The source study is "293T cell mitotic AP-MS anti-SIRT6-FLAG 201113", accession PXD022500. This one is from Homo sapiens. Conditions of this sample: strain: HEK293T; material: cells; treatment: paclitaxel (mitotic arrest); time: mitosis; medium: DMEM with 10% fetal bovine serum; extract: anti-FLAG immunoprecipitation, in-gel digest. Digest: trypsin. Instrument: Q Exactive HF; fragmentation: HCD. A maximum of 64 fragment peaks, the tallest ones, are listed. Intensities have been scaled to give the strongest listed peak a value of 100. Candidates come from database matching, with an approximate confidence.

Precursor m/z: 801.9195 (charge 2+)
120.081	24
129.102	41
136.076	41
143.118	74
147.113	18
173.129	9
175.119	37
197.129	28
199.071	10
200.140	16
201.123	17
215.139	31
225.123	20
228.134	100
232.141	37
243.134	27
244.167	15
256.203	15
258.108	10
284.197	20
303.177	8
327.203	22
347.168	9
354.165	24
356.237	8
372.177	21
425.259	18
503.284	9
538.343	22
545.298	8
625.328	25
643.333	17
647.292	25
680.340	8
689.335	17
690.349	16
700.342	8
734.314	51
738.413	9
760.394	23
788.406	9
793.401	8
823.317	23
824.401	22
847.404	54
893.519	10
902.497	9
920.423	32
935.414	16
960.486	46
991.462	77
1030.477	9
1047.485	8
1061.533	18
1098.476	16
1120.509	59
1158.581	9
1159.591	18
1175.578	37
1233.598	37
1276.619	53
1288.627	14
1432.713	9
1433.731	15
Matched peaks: {"y1": 175.119, "y2": 232.141, "y3": 347.168, "y5": 647.292, "y6": 734.314, "y7": 847.404, "y8": 960.486, "y9": 1061.533, "y10": 1175.578, "y11": 1276.619, "y13": 1432.713, "b2": 228.134, "b3": 327.203, "b6": 643.333, "b6-H2O": 625.328, "b7-H2O": 738.413, "a1": 143.118, "a2": 200.140, "parent-NH3(2+)": 793.401, "VT-CO internal": 173.129, "TI-H2O internal": 197.129, "VT internal": 201.123, "TI internal": 215.139, "imm. Y": 136.076}
Match: (cam)-LGVTNTIISHYDGR 85%
Mods: carbamidomethylation on the N-terminus
Error: +5.2 ppm
Share of listed intensity explained: 50%
Backbone bonds with an ion: 12 of 13
Taxon: Homo sapiens
Neutral mass: 1601.824 Da
Residues whose order the peaks leave open: H10-Y11